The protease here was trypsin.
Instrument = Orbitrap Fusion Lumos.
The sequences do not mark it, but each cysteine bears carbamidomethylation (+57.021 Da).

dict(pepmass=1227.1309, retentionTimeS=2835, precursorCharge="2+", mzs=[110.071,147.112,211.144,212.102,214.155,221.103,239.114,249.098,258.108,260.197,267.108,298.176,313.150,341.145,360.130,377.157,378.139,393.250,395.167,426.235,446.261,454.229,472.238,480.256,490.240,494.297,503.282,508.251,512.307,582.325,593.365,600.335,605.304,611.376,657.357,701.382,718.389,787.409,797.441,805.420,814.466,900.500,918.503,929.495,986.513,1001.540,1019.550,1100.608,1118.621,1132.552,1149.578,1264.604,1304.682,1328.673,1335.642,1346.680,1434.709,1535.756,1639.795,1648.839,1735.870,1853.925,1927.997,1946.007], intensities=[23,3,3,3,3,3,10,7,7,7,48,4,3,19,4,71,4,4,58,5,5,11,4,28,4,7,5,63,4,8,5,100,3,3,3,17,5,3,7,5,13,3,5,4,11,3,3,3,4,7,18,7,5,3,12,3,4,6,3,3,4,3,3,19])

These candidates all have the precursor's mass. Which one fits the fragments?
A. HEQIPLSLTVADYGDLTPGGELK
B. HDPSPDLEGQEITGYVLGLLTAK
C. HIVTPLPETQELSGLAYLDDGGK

A
Counting the matched b and y ions gives 29 for A, 1 for B and 1 for C.

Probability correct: 0.99
Peaks accounted for:
mz,ion
110.071,Imm-H
147.112,y1
211.144,IP internal
212.102,PGG internal
239.114,a2
249.098,b2-H2O
258.108,EQ internal
260.197,y2
267.108,b2
298.176,PLS internal
313.150,TPGG internal
341.145,PGGE internal
377.157,b3-H2O
378.139,b3-NH3
395.167,b3
446.261,y4
454.229,PGGEL internal
480.256,a4
490.240,b4-H2O
503.282,y5
508.251,b4
512.307,PLSLT internal
582.325,y6-H2O
600.335,y6
605.304,b5
611.376,PLSLTV internal
701.382,y7
718.389,b6
787.409,b7-H2O
797.441,y8-NH3
805.420,b7
814.466,y8
900.500,b8-H2O
918.503,b8
929.495,y9
986.513,y10
1001.540,b9-H2O
1019.550,b9
1100.608,b10-H2O
1118.621,b10
1132.552,y11-NH3
1149.578,y11
1264.604,y12
1304.682,b12
1335.642,y13
1434.709,y14
1535.756,y15
1639.795,b15
1648.839,y16
1735.870,y17
1853.925,b17
1927.997,y19-H2O
1946.007,y19